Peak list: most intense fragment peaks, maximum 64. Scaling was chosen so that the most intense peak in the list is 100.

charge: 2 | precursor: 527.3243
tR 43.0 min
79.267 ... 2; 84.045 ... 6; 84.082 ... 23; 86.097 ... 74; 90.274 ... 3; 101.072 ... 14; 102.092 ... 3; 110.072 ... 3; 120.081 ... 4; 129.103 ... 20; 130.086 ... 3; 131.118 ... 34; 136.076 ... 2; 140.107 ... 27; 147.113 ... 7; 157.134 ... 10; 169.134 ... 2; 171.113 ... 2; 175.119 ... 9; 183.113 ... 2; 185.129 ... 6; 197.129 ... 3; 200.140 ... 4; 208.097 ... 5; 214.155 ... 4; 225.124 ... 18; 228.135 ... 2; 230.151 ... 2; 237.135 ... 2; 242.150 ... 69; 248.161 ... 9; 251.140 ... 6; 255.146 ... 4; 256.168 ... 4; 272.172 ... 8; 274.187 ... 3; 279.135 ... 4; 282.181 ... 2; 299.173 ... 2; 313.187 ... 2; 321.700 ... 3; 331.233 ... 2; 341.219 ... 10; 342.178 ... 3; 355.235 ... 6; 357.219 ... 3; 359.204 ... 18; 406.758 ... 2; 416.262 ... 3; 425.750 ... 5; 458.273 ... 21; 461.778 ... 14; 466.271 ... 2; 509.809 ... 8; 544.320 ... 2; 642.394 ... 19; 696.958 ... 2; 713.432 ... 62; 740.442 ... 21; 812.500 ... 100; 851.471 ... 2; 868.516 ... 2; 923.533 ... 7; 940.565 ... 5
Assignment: LQVAK(prop)VSPR (0.90)
Modifications: propionylation on K5
Calculated monoisotopic mass: 1052.6342 Da
Explained intensity: 68%
Bond coverage: 8 of 8
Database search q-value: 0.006
Protein match: UPF0696 protein C11orf68 (C11orf68, Q9H3H3)
Residues: 196-204
Neutral mass: 1052.634 Da
Specificity: one end was not made by the enzyme
Annotated peaks:
- 84.045: imm Q-17
- 86.097: imm L/I
- 101.072: imm Q
- 171.113: internal VA
- 175.119: y1
- 200.140: internal QV-28
- 214.155: a2
- 225.124: b2-17
- 228.135: internal QV
- 242.150: b2
- 255.146: y2-17
- 256.168: internal AK(prop)
- 272.172: y2
- 299.173: internal QVA
- 313.187: y5-17^2
- 321.700: y5^2
- 341.219: b3
- 342.178: y3-17
- 355.235: internal VAK(prop)
- 357.219: y6^2
- 359.204: y3
- 406.758: y7^2
- 458.273: y4
- 461.778: y8-18^2
- 642.394: y5
- 713.432: y6
- 812.500: y7
- 923.533: y8-17
- 940.565: y8

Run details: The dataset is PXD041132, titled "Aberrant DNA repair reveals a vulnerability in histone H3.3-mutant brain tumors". This one is from Homo sapiens. The study asks how pediatric glioma histone H3.3 mutations (K27M, G34R, G34V) affect histone modifications alongside aberrant DNA repair. U2OS cells expressing SNAP-tagged wild-type or mutant H3.3 were extracted, and histone bands were profiled for post-translational modifications by label-free LC-MS/MS, with solvent blanks included. Sample details: strain: U2OS; material: cells (histone gel bands from total extract). Proteins were subjected to digestion with trypsin. Acquisition details: instrument Q Exactive HF, fragmentation HCD.